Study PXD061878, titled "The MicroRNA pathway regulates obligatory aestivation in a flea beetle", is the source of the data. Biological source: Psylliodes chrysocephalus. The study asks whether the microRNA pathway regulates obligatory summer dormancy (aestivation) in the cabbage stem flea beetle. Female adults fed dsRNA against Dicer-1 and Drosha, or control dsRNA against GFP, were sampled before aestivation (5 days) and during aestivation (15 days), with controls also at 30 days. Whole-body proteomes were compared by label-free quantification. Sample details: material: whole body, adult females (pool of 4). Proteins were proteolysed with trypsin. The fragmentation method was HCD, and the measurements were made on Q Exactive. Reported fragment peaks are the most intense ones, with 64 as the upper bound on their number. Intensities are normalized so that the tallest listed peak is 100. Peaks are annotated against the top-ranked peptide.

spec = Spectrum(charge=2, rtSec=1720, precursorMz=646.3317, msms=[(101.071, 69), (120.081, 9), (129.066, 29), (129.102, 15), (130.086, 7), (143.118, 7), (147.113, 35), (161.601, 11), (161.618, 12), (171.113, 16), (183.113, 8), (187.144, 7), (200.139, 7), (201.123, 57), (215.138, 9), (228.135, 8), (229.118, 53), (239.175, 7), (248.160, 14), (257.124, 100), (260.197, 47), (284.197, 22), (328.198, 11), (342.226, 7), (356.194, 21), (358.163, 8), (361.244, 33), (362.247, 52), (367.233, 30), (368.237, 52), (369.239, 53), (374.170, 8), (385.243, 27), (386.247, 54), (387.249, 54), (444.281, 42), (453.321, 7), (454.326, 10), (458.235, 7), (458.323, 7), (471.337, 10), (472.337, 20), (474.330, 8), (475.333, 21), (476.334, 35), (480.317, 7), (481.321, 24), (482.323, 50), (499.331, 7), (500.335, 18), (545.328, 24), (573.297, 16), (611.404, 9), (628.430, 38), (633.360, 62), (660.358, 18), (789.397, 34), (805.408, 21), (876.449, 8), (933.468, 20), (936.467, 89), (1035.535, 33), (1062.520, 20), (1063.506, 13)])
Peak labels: 147.113 y1 | 248.160 y2 | 444.281 y4 | 545.328 y5 | 660.358 y6 | 789.397 y7 | 936.467 y8 | 1035.535 y9 | 129.066 b2 | 257.124 b3 | 356.194 b4 | 129.102 y1-H2O | 130.086 y1-NH3 | 573.297 y10-H2O(2+) | 101.071 a2 | 328.198 a4 | 120.081 F immonium
Call: GAQVFEDTPVTK (confident, 99%)
Monoisotopic mass: 1290.6456 Da | Error: +2.5 ppm | Intensity explained: 35% | Backbone bonds with an ion: 9 of 11 | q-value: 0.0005 | From protein: Sarcosine dehydrogenase (PSYICH_LOCUS4877, A0A9P0GBV2) | Species: Psylliodes chrysocephalus | Observed mass: 1290.649 Da